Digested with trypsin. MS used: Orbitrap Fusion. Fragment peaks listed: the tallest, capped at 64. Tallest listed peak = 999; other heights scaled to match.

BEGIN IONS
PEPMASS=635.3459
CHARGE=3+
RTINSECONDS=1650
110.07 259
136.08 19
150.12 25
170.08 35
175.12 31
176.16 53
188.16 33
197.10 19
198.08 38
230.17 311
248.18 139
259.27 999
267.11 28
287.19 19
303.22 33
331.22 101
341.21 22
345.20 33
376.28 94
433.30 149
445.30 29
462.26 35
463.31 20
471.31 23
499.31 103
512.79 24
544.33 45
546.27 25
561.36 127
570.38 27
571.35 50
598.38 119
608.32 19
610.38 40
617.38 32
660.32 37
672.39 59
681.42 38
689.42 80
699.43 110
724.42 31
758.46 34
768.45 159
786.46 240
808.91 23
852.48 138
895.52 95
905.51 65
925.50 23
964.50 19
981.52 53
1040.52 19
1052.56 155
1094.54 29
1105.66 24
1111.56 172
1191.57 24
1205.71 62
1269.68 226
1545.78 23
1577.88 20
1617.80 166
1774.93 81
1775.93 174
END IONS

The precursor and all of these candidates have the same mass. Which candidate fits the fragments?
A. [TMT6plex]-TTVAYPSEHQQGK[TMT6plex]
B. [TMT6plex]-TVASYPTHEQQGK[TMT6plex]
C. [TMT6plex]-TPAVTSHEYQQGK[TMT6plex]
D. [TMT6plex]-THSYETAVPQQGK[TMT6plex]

Choose C, [TMT6plex]-TPAVTSHEYQQGK[TMT6plex]. Matches (b and y ions) = 6 for A, 6 for B, 14 for C and 7 for D.

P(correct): 0.99
Ions assigned: 110.07 = imm. H | 136.08 = imm. Y | 230.17 = cleaved tag | 267.11 = int(HE) | 303.22 = a1 | 331.22 = b1 | 376.28 = y1 | 433.30 = y2 | 462.26 = b7^2 | 471.31 = a3 | 499.31 = b3 | 544.33 = y3-17 | 561.36 = y3 | 570.38 = a4 | 598.38 = b4 | 608.32 = b9^2 | 672.39 = y4-17 | 681.42 = b5-18 | 689.42 = y4 | 699.43 = b5 | 758.46 = a6 | 768.45 = b6-18 | 786.46 = b6 | 852.48 = y5 | 905.51 = b7-18 | 964.50 = y6-17 | 981.52 = y6 | 1052.56 = b8